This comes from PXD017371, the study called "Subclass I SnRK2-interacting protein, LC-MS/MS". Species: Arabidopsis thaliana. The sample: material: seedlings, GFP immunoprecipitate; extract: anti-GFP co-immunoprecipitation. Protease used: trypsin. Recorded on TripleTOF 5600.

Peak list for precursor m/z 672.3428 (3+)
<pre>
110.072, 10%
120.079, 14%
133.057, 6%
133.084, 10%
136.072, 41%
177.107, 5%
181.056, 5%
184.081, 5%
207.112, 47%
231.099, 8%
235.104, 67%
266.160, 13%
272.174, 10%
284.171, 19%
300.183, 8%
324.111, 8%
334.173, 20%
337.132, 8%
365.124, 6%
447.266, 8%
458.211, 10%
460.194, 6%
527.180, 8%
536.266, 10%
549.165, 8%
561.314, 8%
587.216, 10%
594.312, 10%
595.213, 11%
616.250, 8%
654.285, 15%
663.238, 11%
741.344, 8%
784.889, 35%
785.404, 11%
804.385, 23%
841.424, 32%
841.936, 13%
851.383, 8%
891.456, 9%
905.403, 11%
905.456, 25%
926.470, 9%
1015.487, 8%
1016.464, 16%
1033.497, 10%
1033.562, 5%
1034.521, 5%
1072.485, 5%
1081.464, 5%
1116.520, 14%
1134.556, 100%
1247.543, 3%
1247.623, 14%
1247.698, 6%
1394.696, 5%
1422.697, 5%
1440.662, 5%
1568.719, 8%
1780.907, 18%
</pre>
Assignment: YAVLSSFLTQTEDYLHK
How sure: near certain
Formula: C93H139N21O29
Theoretical neutral mass: 2014.0048 Da
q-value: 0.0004
Measured neutral mass: 2014.007 Da
Ions assigned: 1134.556 (y9), 235.104 (b2), 207.112 (a2), 784.889 (y13^2), 841.424 (y14^2), 804.385 (y6), 334.173 (b3), 284.171 (y2), 1780.907 (y15), 1016.464 (y8-NH3), 120.079 (imm(F)), 1116.520 (y9-H2O), 1247.623 (y10), 266.160 (y2-H2O), 594.312 (y15^3), 110.072 (imm(H)), 1033.497 (y8), 926.470 (y16^2), 1015.487 (y8-H2O), 231.099 (int. TE), 447.266 (b4), 1394.696 (y11)